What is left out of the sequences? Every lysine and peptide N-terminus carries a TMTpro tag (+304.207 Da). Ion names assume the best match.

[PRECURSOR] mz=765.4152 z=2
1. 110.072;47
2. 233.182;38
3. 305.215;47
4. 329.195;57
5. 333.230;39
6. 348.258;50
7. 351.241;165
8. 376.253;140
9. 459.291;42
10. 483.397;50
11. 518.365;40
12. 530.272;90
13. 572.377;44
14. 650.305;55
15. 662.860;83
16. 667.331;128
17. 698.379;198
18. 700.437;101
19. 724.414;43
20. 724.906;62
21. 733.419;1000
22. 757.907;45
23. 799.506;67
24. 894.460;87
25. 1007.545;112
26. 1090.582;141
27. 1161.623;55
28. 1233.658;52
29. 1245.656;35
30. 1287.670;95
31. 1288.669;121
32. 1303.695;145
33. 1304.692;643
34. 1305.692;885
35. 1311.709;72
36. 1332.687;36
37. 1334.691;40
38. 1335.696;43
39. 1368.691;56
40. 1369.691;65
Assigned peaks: 110.072 imm(H), 305.215 whole tag, 329.195 y3, 348.258 a1, 376.253 b1, 459.291 b2-CH4SO, 530.272 y6, 572.377 b3-CH4SO, 650.305 y7-NH3, 667.331 y7, 700.437 b4-CH4SO, 733.419 parent-CH4SO 2+, 799.506 b5-CH4SO, 894.460 y9, 1007.545 y10, 1090.582 y11-CH4SO
Candidate sequences: {"AM(+15.99)LQVHGGSGPR": "90%"}
Modifications: oxidation on M2
Formula: C58[13C]7H109N19[15N]2O19S
Calculated mass: 1528.8105 Da
Mass error: +3.5 ppm
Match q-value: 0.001
Protein: Basement membrane-specific heparan sulfate proteoglycan core protein (Hspg2, Q05793)
Protein's organism: Mus musculus
Observed mass: 1528.816 Da

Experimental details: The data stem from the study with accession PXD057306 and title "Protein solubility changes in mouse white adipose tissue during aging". The sample originates from Mus musculus. The study examines how protein solubility (the insoluble proteome) changes in mouse white adipose tissue with aging. Soluble and insoluble tissue fractions were labeled with 18-plex TMT, pooled into one mix, and analyzed as a series of basic pH reverse phase fractions. Sample conditions: run type: fraction series; material: white adipose tissue; fraction: basic pH reverse phase fraction 26. The enzyme used for digestion was trypsin. Fragment spectra were generated by HCD and measured on Q Exactive HF.